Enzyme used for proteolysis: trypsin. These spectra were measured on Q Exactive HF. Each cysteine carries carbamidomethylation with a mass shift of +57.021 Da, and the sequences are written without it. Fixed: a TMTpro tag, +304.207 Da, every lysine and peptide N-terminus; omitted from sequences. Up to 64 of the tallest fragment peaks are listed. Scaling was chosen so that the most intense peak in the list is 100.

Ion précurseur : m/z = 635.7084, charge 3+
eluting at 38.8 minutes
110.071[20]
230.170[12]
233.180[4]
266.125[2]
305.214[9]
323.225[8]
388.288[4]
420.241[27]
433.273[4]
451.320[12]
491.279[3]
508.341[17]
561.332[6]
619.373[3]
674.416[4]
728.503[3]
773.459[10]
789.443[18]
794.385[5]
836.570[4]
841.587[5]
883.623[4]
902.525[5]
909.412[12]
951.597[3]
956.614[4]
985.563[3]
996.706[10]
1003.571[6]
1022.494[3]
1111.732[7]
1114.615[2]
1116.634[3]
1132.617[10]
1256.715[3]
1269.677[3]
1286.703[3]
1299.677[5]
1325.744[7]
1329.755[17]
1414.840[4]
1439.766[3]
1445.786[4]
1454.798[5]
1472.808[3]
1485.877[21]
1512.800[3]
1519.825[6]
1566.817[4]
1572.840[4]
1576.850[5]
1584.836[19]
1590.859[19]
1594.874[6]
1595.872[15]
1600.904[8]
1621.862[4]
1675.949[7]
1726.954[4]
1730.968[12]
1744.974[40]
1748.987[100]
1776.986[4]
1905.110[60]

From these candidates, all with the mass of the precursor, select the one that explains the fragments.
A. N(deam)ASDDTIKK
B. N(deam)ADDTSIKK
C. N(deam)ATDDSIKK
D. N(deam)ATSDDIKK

Best fit: D
Matched b and y ions by option: 10 for A, 10 for B, 10 for C and 12 for D.

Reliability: very strong
Ions assigned:
| m/z | ion |
|---|---|
| 305.21 | intact tag |
| 420.24 | b1 |
| 451.32 | y1 |
| 491.28 | b2 |
| 794.39 | b5 |
| 883.62 | y2 |
| 909.41 | b6 |
| 996.71 | y3 |
| 1022.49 | b7 |
| 1111.73 | y4 |
| 1414.84 | y7 |
| 1454.80 | b8 |
| 1485.88 | y8 |
| 1905.11 | parent |